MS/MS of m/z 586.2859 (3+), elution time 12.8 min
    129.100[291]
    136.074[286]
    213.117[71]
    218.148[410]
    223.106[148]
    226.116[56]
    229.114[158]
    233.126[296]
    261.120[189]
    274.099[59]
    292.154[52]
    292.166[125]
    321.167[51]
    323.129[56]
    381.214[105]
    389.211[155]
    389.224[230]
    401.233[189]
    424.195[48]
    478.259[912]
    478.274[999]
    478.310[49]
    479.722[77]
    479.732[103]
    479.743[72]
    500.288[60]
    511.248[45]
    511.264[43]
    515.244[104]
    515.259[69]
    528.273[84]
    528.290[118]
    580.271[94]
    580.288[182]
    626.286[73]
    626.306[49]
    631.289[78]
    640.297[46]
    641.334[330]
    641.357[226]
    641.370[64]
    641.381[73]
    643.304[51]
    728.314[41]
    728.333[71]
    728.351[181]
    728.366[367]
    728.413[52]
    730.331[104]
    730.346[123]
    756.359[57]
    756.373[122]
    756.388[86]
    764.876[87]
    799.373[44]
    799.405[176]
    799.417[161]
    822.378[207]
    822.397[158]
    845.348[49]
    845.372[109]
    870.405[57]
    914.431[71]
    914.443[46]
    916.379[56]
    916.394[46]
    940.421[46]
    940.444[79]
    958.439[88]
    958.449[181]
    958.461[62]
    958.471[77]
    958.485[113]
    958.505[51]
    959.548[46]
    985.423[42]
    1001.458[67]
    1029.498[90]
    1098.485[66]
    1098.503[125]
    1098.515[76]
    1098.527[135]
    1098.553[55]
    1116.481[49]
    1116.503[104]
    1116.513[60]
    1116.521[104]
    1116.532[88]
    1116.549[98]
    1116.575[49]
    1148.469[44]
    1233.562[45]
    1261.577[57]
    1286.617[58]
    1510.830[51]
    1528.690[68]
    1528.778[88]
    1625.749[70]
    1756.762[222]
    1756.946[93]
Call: IDNKGIDSDASYPYKA
ID confidence: 99%
Not ruled out: none
Modifications: none
Elemental formula: C77H117N19O28
Calculated mass: 1755.8315 Da
Precursor mass error: +2.5 ppm
Intensity explained: 50%
Bond coverage: 13 of 15
Source protein: Cathepsin S (CTSS, P25774)
Position in protein: 193-208
Neutral mass: 1755.836 Da
Residues the ladder does not order: N3-K4, K15-A16
Labelled peaks:
136.074 imm. Y
218.148 y(2)
229.114 b(2)
233.126 int. YP-CO
261.120 int. YP
274.099 int. SDA
292.166 int. YK
321.167 y(5)²⁺
381.214 y(3)
389.224 int. PYK
478.259 y(4)
479.732 b(9)²⁺
500.288 a(5)
511.248 b(5)-NH3
515.244 b(10)²⁺
528.273 b(5)
580.288 precursor-H2O³⁺
631.289 b(12)-H2O²⁺
640.297 b(12)²⁺
641.334 y(5)
641.357 b(6)
728.366 y(6)
756.359 y(14)-NH3²⁺
756.388 b(7)
764.876 y(14)²⁺
799.405 y(7)
822.378 y(15)²⁺
914.431 y(8)
940.444 b(9)-H2O
958.449 b(9)
1001.458 y(9)
1029.498 b(10)
1098.485 y(10)-H2O
1098.503 b(11)-H2O
1116.481 y(10)
1116.513 b(11)
1261.577 b(12)-H2O
1286.617 y(12)
1528.690 y(14)
1625.749 y(15)-H2O

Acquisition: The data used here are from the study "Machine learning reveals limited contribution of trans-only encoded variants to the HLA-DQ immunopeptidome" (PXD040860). Sample organism: Homo sapiens. The sample: run type: fraction series; strain: IHW09093; material: HLA-homozygous B lymphoblastoid cells; medium: RPMI with 15% fetal bovine serum and sodium pyruvate; extract: HLA-DQ-bound peptides (SPVL3 antibody affinity eluate); fraction: RP-HPLC fraction 18. The experiment did not involve protease digestion of the sample. Data were collected on TripleTOF 5600.